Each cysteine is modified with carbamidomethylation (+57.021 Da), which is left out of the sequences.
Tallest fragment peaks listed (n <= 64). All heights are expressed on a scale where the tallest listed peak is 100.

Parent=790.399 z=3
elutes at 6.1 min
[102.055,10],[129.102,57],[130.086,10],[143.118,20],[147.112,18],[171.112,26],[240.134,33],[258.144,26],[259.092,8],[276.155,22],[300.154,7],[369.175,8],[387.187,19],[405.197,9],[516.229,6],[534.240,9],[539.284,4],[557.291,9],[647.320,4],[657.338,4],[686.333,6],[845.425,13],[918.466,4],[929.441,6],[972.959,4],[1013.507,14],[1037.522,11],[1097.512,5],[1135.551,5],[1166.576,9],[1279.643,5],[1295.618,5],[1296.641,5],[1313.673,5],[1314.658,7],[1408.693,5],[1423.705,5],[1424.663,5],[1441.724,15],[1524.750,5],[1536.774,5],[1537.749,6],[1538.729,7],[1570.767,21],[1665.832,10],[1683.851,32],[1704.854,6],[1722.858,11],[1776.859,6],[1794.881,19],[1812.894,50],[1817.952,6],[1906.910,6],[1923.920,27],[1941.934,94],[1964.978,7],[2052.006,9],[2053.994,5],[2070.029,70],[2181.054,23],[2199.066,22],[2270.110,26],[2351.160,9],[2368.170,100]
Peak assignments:
147.112	y1
276.155	y2
405.197	y3
534.240	y4
647.320	y5
845.425	y7
1013.507	y9
1313.673	y12
657.338	y12^2
1441.724	y13
1570.767	y14
1683.851	y15
1812.894	y16
1941.934	y17
2070.029	y18
2199.066	y19
2270.110	y20
1135.551	y20^2
171.112	b2
300.154	b3
557.291	b5
686.333	b6
1524.750	b14
1722.858	b16
1964.978	b18
129.102	y1-18
130.086	y1-17
258.144	y2-18
387.187	y3-18
516.229	y4-18
1296.641	y12-17
1423.705	y13-18
1665.832	y15-18
1794.881	y16-18
1923.920	y17-18
2052.006	y18-18
2181.054	y19-18
539.284	b5-18
1704.854	b16-18
143.118	a2
259.092	int. EE
102.055	E immonium
Interpretation: VAEKEELEQGSRPAPTLEEEK
Chance of being right: 0.99
Elemental formula: C100H165N27O39
Share of listed intensity explained: 75%
Residues the ladder does not order: G10-R12, P13-A14, P15-T16

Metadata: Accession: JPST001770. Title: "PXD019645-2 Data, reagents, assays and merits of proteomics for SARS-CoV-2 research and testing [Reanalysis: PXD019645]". The proteins underwent trypsin digestion. Acquisition instrument: Orbitrap Fusion Lumos.